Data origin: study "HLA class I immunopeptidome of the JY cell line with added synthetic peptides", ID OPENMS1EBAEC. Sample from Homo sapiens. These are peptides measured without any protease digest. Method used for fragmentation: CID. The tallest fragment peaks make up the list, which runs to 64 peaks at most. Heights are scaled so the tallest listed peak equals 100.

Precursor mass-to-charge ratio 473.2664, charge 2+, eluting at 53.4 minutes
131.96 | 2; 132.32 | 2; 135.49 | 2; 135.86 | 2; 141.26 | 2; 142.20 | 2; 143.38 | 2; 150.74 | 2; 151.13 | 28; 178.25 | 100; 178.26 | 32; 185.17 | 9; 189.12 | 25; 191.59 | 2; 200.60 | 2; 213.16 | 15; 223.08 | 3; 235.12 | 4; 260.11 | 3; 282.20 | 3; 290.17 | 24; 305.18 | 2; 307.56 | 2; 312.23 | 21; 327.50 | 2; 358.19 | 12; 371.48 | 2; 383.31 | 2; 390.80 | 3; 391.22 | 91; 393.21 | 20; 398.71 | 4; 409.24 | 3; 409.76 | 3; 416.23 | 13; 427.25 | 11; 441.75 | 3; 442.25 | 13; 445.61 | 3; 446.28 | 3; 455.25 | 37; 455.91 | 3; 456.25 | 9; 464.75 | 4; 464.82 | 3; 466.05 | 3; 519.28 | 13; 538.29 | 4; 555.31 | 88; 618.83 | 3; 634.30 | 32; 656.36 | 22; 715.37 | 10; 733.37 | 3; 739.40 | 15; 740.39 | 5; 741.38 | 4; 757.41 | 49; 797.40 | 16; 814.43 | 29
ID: VLVDQTTGL (confidence 99%)
Modified residues: none
Monoisotopic mass: 944.5179 Da
Precursor error: +0.4 ppm
Intensity explained: 59%
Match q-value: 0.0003
Protein's organism: Homo sapiens
Observed mass: 944.518 Da
Fragment ions: 185.17: a2; 189.12: y2; 213.16: b2; 290.17: y3; 312.23: b3; 391.22: y4; 409.24: b4-H2O; 427.25: b4; 464.75: prec-NH3²⁺; 519.28: y5; 538.29: b5-NH3; 555.31: b5; 634.30: y6; 656.36: b6; 715.37: y7-H2O; 733.37: y7; 739.40: b7-H2O; 740.39: b7-NH3; 757.41: b7; 797.40: b8-NH3; 814.43: b8